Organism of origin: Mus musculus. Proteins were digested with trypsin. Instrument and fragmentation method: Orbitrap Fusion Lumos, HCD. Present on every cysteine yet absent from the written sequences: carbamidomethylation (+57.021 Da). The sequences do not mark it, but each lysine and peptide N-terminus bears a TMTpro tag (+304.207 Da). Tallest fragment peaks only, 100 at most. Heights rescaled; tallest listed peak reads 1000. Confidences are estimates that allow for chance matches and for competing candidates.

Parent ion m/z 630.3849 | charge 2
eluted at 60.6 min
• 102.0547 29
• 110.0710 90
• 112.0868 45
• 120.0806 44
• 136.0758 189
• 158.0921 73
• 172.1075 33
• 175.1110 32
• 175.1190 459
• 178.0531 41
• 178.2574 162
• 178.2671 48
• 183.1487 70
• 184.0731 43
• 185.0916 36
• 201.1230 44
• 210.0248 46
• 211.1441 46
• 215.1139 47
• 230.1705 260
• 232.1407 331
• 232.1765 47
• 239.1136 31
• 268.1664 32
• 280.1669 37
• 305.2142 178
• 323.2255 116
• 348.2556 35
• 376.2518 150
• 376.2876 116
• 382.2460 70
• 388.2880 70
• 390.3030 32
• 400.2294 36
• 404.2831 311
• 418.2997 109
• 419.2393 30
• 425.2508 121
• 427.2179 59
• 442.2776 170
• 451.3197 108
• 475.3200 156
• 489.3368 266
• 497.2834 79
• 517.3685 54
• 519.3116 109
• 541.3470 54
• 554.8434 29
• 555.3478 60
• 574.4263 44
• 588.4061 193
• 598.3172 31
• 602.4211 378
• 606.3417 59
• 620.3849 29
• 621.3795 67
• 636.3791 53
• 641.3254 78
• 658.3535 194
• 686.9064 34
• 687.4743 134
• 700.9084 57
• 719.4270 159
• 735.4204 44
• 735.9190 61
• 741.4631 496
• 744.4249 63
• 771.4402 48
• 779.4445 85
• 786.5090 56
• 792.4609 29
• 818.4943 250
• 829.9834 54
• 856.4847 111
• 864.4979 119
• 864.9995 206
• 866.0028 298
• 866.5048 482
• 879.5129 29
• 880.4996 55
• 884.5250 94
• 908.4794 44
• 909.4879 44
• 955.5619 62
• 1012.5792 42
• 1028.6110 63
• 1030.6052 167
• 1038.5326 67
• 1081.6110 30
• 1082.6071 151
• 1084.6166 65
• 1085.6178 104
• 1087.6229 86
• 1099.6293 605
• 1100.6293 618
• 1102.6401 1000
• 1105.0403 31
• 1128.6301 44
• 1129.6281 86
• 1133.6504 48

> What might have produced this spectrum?
1. ALIPSLEGR | near certain, 99%

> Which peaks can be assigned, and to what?
imm(E) (102.0547), imm(R-NH3) (112.0868), y1-NH3 (158.0921), y1 (175.1190), y2-NH3 (215.1139), y2 (232.1407), cleaved tag (305.2142), a1 (348.2556), b1 (376.2518), PSLE internal (427.2179), b2 (489.3368), a3 (574.4263), b3 (602.4211), precursor-H2O²⁺ (621.3795), y6-NH3 (641.3254), y6 (658.3535), y7 (771.4402), b5 (786.5090), y8-H2O (866.5048), y8 (884.5250)

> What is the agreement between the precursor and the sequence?
Expected m/z 630.3858; deviation -1.4 ppm.

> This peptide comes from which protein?
DNA-directed RNA polymerase II subunit RPB4 (Polr2d, Q9D7M8), residues 113 to 121.

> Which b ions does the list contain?
b1, b2, b3 and b5.

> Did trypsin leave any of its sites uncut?
Zero missed sites.